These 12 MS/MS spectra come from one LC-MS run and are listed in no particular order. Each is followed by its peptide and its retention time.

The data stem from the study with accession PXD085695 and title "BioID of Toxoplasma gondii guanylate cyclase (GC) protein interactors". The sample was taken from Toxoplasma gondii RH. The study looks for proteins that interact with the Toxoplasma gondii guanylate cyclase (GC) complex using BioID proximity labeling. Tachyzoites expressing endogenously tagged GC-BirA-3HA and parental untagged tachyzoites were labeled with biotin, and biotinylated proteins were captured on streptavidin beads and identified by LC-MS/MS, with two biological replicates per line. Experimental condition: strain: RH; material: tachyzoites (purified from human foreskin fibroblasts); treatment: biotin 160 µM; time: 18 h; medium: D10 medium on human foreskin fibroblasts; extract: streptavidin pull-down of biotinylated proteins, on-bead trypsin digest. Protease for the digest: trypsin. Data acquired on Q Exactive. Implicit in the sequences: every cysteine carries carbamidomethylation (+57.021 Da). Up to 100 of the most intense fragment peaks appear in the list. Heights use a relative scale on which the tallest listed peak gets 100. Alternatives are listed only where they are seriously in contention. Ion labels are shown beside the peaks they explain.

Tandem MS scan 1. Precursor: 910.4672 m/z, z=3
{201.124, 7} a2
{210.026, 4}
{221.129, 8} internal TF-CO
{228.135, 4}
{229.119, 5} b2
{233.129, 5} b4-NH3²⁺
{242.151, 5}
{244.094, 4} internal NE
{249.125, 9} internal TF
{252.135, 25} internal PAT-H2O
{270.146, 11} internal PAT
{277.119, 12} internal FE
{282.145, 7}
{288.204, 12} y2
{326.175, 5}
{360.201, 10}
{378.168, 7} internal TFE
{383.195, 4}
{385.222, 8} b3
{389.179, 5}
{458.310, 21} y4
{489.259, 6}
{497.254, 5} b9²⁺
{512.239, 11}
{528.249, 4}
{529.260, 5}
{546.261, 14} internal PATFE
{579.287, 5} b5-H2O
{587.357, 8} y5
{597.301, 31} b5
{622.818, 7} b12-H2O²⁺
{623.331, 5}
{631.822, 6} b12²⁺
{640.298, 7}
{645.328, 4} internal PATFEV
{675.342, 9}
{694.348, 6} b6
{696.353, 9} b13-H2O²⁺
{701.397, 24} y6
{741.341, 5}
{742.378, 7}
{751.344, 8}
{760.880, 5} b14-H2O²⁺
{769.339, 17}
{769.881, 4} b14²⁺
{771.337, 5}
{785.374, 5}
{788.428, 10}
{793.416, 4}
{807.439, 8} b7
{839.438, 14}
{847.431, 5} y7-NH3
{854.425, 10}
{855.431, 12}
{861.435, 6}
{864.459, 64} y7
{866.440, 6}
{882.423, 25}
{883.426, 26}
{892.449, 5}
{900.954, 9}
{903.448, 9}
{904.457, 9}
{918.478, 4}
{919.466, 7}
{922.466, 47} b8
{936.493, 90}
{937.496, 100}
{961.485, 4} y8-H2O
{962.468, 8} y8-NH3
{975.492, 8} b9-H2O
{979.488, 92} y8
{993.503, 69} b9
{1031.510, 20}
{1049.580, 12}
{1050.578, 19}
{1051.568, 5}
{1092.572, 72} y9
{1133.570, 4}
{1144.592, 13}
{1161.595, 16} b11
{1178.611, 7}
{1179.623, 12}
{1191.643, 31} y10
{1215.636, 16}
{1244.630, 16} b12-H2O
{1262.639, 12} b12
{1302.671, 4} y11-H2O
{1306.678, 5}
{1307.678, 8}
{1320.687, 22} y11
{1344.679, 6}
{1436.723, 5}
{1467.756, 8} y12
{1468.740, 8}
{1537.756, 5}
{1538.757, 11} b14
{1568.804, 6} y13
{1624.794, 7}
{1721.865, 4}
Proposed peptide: EVRPDPLDAPATFEVLDYNEGILR
ID confidence: very high, 99%
Elution time: 106.8 minutes

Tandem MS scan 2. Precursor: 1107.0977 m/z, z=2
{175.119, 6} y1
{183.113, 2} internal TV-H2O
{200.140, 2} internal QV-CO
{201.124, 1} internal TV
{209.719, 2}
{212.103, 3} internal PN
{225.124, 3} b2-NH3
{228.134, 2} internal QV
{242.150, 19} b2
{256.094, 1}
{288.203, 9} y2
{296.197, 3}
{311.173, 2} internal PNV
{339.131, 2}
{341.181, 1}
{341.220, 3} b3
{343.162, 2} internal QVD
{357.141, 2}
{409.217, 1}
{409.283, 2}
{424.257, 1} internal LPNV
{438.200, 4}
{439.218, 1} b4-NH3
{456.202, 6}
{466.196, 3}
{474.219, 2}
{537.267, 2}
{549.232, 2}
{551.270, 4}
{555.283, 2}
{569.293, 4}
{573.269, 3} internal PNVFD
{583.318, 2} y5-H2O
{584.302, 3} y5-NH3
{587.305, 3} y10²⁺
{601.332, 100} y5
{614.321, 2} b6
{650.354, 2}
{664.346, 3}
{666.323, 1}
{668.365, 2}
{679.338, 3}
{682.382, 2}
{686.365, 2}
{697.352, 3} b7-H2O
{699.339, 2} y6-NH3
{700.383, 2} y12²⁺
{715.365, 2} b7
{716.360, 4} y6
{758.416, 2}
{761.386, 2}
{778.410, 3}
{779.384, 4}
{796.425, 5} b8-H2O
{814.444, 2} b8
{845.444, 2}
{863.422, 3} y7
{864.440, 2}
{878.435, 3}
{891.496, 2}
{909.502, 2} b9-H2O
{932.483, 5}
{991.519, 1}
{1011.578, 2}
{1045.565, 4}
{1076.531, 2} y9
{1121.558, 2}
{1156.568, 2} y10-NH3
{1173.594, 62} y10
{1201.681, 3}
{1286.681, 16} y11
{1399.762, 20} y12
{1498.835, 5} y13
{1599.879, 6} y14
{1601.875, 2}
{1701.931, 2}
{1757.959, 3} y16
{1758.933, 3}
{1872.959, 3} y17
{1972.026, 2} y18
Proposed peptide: LQVDGTTVLLPNVFDPSELR
ID confidence: very high, 99%
Elution time: 107.5 minutes

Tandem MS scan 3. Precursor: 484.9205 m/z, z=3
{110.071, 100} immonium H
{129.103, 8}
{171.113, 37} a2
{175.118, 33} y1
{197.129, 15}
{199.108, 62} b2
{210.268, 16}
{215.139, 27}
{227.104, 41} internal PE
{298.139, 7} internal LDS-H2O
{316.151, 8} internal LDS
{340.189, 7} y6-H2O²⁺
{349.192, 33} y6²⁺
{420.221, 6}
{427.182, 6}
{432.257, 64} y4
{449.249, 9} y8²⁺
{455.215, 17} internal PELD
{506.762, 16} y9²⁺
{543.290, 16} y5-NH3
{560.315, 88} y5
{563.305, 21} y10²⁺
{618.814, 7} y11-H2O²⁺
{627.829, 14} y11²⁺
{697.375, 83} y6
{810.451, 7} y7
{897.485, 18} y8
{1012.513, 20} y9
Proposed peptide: TPELDSIHQGTVR
ID confidence: very high, 99%
Elution time: 35.2 minutes

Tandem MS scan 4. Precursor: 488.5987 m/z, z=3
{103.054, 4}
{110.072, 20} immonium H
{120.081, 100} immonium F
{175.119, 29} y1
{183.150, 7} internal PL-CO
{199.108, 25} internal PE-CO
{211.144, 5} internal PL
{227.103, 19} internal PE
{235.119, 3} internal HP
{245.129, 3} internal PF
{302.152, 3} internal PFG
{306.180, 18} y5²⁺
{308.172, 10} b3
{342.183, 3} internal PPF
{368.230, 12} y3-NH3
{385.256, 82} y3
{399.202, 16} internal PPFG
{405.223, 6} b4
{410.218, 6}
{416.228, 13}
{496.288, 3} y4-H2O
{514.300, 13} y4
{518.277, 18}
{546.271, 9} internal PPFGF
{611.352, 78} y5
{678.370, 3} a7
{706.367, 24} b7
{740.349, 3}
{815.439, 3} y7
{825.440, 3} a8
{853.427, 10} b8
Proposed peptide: IGHPPFGFPEPLR
ID confidence: very high, 99%
Elution time: 75.2 minutes

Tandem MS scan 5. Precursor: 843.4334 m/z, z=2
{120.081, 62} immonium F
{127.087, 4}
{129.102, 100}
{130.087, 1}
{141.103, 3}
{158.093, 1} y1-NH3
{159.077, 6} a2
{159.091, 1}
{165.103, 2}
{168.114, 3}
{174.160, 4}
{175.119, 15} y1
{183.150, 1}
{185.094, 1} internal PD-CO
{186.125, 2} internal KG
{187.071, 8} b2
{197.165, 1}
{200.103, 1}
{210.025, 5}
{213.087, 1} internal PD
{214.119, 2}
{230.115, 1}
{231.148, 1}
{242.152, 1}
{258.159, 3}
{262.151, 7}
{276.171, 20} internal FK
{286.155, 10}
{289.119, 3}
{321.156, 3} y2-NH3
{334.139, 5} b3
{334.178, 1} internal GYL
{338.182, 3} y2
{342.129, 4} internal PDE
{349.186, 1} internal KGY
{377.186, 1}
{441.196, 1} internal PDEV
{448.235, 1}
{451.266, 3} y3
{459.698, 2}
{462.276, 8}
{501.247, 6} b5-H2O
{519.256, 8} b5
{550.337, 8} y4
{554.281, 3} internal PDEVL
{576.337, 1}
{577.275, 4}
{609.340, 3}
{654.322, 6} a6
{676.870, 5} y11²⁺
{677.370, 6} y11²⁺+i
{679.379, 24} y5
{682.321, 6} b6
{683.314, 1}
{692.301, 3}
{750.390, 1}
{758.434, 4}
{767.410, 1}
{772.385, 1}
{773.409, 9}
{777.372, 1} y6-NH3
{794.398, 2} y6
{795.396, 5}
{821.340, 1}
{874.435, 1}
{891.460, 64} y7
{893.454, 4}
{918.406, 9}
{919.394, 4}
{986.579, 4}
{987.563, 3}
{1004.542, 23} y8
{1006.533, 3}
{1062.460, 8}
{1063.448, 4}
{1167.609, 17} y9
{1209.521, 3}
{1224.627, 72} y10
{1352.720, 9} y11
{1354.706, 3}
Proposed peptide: DAFKGYLPDEVLYR
ID confidence: very high, 99%
Elution time: 83.2 minutes

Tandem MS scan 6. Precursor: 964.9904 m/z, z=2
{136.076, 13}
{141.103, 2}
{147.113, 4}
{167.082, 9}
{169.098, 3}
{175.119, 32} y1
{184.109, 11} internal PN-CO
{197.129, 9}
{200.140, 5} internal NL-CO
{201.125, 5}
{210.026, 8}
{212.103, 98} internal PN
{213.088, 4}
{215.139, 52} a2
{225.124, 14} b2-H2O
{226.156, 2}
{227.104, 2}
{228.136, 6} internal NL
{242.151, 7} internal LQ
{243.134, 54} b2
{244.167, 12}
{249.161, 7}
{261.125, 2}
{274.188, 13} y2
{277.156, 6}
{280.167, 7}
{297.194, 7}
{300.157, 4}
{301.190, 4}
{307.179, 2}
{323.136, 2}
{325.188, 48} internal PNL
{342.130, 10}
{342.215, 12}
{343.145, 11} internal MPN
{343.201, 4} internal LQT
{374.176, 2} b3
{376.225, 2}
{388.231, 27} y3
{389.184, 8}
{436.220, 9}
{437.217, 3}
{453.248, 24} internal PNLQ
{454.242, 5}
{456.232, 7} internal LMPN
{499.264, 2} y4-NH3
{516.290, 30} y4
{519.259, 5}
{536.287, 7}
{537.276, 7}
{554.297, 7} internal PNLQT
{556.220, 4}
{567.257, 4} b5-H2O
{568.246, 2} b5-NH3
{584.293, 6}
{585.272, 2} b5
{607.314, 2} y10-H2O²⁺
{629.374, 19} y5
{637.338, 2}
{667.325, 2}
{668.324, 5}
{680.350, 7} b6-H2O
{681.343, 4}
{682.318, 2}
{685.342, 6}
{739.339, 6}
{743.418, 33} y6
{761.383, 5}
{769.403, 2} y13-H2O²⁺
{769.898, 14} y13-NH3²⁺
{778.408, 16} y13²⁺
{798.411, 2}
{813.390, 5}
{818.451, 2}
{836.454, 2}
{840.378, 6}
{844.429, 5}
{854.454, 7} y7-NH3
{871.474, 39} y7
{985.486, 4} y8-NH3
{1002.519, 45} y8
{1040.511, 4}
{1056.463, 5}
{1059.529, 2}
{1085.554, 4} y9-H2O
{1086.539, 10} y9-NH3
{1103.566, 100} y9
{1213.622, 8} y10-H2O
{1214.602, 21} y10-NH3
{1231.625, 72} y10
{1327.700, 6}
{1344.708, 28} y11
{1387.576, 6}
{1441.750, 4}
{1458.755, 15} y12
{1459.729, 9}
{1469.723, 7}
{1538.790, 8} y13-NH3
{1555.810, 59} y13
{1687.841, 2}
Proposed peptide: ELMPNLQTMQNLQNVR
ID confidence: very high, 99%
Elution time: 85.3 minutes

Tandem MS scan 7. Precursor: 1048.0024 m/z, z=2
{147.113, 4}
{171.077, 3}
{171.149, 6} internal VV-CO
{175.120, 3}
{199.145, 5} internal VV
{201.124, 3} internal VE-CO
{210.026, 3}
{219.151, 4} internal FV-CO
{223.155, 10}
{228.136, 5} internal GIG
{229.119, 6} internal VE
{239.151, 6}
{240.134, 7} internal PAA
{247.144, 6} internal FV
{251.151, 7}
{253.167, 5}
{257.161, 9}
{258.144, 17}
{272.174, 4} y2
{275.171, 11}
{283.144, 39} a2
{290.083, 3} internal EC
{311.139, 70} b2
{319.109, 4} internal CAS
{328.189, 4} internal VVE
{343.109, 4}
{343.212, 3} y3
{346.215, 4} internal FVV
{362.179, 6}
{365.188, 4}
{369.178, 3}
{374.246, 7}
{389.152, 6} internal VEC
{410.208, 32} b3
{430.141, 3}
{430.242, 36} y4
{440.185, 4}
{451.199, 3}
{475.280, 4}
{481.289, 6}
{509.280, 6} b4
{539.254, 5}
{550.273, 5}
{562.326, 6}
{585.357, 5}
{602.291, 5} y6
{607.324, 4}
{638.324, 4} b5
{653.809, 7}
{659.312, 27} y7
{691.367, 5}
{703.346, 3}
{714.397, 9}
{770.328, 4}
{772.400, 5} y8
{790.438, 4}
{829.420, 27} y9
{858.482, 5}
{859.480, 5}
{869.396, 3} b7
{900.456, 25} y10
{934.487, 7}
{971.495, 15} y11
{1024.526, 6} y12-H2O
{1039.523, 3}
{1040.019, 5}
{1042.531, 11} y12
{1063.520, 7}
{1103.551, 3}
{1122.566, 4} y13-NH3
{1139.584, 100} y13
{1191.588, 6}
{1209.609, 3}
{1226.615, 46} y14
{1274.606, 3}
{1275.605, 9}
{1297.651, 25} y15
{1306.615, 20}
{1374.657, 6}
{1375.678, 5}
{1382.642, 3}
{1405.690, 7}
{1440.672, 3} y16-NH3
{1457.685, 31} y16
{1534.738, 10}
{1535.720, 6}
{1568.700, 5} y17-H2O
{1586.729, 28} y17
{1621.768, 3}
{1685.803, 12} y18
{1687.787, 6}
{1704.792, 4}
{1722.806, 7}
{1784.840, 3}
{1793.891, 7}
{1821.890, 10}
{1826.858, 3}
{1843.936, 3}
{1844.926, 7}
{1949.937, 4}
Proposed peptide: YFVVECASPAAAGIGGDSARP
ID confidence: very high, 99%
Elution time: 72.8 minutes

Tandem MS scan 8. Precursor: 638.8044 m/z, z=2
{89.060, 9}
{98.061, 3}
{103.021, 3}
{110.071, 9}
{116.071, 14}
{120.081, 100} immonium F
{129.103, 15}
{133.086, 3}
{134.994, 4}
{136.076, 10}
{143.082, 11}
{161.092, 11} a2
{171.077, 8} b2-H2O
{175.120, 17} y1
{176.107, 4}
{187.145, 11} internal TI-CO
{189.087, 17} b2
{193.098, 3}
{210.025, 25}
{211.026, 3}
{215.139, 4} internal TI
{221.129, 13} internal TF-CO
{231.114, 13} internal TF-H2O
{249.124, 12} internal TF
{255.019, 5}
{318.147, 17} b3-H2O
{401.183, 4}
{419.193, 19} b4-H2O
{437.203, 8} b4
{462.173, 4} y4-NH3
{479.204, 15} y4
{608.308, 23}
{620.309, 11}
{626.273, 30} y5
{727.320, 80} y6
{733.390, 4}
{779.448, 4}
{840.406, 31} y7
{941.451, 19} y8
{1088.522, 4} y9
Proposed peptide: STFTITFCSGR
ID confidence: very high, 99%
Elution time: 67.8 minutes

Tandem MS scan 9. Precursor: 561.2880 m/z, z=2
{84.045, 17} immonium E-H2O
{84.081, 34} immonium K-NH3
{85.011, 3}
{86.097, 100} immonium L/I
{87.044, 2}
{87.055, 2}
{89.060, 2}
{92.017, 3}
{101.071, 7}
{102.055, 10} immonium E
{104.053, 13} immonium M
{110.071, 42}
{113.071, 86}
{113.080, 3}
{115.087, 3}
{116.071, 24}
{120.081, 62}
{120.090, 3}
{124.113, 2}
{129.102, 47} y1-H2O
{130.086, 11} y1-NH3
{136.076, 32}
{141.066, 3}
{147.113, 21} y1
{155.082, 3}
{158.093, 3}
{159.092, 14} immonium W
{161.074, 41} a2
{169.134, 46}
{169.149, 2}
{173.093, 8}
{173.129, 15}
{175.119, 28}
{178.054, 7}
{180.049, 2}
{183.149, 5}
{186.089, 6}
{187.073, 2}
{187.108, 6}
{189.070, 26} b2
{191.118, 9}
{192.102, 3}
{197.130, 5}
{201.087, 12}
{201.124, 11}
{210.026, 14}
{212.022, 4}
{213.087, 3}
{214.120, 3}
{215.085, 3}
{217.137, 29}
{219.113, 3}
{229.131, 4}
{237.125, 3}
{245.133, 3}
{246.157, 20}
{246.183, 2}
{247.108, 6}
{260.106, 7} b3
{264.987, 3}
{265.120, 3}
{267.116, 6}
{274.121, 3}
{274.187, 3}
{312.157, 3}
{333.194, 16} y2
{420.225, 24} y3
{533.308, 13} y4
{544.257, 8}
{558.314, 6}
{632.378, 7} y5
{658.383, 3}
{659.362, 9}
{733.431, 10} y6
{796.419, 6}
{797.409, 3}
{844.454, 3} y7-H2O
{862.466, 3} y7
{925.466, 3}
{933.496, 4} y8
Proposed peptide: GMAETVLSWK
ID confidence: very high, 99%
Likely interfering peptide: IMYTVFEHTFHVR [z=3] - 175.119 y1 | 245.133 b2 | 274.187 y2 | 558.314 y4 | 659.362 y5 | 796.419 y6 | 925.466 y7
Elution time: 74.0 minutes

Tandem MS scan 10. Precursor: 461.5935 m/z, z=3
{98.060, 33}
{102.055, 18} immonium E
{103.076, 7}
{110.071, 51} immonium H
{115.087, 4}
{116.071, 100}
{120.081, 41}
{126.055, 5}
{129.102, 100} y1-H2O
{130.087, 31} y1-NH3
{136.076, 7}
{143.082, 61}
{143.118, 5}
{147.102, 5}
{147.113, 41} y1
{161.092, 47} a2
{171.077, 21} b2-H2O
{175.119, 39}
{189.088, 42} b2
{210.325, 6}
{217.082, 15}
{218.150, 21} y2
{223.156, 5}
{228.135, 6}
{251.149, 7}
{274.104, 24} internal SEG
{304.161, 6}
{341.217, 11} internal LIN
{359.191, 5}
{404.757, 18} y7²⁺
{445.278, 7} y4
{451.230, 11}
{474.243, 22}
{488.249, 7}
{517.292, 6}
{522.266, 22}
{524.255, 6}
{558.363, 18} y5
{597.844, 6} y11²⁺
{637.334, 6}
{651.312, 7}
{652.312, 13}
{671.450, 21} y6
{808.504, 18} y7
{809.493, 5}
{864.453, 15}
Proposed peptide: STSEGIHLINLAK
ID confidence: very high, 99%
Elution time: 57.3 minutes

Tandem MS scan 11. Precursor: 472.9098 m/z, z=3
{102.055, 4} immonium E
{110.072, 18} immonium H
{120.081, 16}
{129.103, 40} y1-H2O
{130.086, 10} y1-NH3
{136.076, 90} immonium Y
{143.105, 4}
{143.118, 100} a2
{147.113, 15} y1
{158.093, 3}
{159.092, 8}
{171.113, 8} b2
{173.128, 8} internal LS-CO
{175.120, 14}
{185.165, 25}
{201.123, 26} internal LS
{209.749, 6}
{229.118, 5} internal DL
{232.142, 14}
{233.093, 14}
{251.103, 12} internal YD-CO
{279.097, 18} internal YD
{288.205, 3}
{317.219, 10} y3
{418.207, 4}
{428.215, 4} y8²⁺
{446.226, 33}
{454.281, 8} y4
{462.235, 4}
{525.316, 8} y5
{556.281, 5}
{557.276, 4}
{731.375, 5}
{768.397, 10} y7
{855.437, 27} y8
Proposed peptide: GIYDLSNEAHGIK
ID confidence: very high, 99%
Elution time: 52.8 minutes

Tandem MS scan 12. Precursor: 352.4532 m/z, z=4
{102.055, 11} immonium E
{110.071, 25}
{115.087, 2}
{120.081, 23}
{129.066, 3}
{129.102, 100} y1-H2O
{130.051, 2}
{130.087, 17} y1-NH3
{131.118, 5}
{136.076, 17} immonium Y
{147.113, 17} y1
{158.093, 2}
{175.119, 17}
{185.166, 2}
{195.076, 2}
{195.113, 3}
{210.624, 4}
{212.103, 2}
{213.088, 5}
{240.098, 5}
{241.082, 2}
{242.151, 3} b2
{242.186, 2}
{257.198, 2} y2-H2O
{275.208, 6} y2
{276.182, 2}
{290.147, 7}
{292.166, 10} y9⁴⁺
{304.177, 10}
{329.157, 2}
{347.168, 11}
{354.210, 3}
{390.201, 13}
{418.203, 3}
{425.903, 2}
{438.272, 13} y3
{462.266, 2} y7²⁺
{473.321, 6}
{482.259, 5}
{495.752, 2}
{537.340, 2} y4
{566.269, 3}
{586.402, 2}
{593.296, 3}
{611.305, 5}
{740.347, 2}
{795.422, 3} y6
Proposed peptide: LQEIKEEVYKK
ID confidence: very high, 99%
Elution time: 22.9 minutes